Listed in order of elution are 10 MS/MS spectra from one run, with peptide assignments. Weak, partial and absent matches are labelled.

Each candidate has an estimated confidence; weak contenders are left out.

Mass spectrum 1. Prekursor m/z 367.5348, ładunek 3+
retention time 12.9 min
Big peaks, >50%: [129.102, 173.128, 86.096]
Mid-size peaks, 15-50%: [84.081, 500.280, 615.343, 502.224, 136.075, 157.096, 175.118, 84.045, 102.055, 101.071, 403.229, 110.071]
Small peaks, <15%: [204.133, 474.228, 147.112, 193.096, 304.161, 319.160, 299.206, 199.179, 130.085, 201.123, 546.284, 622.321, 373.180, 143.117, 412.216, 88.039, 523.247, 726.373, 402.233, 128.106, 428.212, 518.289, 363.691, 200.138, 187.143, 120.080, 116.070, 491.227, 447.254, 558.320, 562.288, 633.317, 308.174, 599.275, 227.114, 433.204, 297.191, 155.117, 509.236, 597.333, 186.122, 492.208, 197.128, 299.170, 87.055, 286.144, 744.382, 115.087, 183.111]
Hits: no peptide assigned

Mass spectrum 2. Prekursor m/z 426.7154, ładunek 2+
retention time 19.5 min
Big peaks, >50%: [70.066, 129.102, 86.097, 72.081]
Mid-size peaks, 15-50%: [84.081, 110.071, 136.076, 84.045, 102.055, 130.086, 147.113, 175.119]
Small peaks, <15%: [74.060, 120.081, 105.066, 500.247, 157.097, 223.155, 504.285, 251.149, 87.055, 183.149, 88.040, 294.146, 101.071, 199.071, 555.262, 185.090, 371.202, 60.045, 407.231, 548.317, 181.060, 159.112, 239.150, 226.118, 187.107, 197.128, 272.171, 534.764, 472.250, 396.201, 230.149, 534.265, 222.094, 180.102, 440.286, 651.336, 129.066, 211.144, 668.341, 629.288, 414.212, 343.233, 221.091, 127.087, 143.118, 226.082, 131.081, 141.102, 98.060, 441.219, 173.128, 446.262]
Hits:
  TDREFGK (confidence 30%)
  other (confidence 70%)
Peaks accounted for:
147.113	y1
129.102	y1-H2O
130.086	y1-NH3
187.107	y2-NH3
199.071	b2-H2O
74.060	a1
84.045	imm. E-H2O
84.081	imm. K-NH3
88.040	imm. D
102.055	imm. E
120.081	imm. F

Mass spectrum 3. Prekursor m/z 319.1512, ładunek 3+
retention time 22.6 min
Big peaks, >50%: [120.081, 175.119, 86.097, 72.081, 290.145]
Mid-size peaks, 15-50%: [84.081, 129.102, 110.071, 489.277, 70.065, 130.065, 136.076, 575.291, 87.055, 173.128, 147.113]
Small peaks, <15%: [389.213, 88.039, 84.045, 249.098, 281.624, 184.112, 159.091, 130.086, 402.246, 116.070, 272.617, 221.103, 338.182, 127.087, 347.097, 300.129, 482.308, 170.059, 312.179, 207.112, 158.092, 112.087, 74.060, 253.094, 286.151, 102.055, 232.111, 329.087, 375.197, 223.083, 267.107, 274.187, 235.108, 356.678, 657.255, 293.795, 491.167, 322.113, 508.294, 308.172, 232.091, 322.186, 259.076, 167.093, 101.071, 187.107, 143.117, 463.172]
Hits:
  NEHWVDR (confidence 95%)
Modifications: none
Share of listed intensity explained: 35%
Species: Mytilus edulis
Peaks accounted for:
175.119	y1
290.145	y2
389.213	y3
575.291	y4
356.678	y5²⁺
158.092	y1-NH3
87.055	a1
72.081	imm. V
84.045	imm. E-H2O
88.039	imm. D
102.055	imm. E
110.071	imm. H
112.087	imm. R-NH3
159.091	imm. W

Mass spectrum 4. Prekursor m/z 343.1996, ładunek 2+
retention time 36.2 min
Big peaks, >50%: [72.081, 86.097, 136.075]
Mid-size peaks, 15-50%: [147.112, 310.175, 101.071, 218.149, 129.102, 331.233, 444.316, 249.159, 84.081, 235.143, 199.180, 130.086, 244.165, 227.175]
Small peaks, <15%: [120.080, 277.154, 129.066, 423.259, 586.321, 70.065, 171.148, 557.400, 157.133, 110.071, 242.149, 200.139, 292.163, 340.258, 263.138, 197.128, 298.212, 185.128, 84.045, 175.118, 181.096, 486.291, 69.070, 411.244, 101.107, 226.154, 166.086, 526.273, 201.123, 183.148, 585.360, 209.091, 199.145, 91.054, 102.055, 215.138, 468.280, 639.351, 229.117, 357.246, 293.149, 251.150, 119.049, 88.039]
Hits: no confident match

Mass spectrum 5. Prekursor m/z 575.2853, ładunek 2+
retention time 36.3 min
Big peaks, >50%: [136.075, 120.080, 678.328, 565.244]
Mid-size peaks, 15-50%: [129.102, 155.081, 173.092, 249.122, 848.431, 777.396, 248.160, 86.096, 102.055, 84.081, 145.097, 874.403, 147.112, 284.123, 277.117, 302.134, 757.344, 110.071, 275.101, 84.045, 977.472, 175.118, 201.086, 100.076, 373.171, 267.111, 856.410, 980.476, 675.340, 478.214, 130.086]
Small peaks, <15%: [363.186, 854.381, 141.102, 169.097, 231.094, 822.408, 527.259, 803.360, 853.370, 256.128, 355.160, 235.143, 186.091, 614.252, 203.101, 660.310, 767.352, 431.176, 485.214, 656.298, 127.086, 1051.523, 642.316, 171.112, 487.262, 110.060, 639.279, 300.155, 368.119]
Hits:
  TTDQTIDVEK (confidence 40%)
  PASAFTSPAGSR picked at isotope +1 (confidence 30%)
  other (confidence 30%)
Different peptides fit this precursor.
Peaks accounted for, taking the likeliest candidate:
147.112	y1
203.101	b2
660.310	b6
874.403	b8
129.102	y1-H2O
130.086	y1-NH3
642.316	b6-H2O
757.344	b7-H2O
856.410	b8-H2O
84.045	imm. E-H2O
84.081	imm. K-NH3
86.096	imm. L/I
102.055	imm. E

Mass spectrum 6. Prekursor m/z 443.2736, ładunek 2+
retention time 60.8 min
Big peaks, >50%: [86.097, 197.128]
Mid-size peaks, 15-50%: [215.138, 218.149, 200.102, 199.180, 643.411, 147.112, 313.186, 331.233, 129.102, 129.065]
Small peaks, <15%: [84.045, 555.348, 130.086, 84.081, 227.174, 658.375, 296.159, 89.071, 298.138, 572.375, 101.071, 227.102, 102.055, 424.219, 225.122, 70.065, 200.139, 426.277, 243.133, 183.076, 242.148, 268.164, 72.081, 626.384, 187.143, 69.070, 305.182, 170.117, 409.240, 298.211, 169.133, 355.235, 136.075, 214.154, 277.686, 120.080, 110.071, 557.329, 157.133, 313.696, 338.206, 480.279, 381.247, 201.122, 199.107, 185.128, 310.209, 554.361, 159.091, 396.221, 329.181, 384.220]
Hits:
  EIAQILAK (confidence 80%)
  other (confidence 20%)
Peaks accounted for:
147.112	y1
218.149	y2
331.233	y3
572.375	y5
643.411	y6
243.133	b2
129.102	y1-H2O
130.086	y1-NH3
200.139	y2-H2O
201.122	y2-NH3
555.348	y5-NH3
626.384	y6-NH3
313.696	y6-NH3²⁺
225.122	b2-H2O
296.159	b3-H2O
424.219	b4-H2O
102.055	a1
215.138	a2
157.133	int(IA-CO)
185.128	int(IA)
199.180	int(IL-CO)
200.102	int(AQ)
214.154	int(QI-CO)
227.174	int(IL)
242.148	int(QI)
298.211	int(ILA)
313.186	int(IAQ)
355.235	int(QIL)
84.045	imm. E-H2O
84.081	imm. K-NH3
86.097	imm. L/I
101.071	imm. Q

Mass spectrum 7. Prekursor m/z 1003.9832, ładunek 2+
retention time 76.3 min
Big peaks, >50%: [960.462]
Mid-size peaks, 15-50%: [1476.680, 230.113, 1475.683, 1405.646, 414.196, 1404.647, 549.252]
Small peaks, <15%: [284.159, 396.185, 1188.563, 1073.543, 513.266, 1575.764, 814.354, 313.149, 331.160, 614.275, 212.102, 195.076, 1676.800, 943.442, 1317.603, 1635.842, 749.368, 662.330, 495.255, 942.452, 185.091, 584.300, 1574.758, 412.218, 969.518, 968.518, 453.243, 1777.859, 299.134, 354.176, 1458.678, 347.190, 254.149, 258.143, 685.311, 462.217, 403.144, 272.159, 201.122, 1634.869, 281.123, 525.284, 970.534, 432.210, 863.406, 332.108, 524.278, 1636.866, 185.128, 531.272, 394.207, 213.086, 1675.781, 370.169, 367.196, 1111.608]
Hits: no reliable match
Several fragments fit a peptide of similar m/z: TQTTVASEDIPNSLSDAEK [z=2] - b2 230.113, b3 331.160, y3 347.190, b4 432.210, y4 462.217, y5 549.252, y7 749.368, y8 863.406, y9 960.462, y10 1073.543, y13 1404.647, y14 1475.683, y15 1574.758

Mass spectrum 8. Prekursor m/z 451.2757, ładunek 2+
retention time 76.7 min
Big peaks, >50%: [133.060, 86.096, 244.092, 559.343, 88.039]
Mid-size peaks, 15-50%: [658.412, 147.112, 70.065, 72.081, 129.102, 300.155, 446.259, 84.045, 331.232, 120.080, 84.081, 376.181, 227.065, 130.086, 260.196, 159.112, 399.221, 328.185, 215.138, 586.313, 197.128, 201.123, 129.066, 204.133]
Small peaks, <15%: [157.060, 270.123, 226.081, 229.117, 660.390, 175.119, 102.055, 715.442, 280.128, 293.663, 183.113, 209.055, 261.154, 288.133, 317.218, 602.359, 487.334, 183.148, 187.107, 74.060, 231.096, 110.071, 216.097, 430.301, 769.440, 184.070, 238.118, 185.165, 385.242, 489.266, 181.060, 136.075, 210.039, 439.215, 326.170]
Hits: none found

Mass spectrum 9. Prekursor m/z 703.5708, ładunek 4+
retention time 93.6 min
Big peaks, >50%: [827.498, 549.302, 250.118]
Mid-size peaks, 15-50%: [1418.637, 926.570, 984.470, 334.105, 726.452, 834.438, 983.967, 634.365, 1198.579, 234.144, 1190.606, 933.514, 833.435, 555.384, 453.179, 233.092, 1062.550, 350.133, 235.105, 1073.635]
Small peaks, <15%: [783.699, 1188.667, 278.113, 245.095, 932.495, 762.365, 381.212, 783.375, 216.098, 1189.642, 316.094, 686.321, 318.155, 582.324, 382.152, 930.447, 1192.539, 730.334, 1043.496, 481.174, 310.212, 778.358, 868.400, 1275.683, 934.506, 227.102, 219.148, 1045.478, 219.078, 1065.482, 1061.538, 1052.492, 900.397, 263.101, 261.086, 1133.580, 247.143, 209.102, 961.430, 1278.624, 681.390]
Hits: unassigned

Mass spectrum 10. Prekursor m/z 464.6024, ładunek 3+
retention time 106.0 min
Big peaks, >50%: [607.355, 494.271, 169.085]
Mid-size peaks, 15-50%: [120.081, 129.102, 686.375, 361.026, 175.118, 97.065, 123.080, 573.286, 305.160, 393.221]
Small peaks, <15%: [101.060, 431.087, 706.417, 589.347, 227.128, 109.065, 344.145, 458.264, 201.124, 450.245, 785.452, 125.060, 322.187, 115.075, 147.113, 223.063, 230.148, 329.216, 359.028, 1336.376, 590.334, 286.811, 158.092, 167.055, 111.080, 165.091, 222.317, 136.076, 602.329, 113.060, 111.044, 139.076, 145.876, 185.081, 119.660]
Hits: unidentified

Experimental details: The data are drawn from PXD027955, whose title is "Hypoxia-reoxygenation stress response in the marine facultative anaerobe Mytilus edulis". The sample is from Mytilus edulis. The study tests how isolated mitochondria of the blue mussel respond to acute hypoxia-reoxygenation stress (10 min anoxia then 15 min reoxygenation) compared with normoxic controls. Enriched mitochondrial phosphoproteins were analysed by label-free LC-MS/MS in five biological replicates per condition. Sample details: material: digestive gland mitochondria; extract: phosphoprotein enrichment; treatment: normoxic control. Digestion of the proteins employed trypsin. Spectra were acquired on Q Exactive.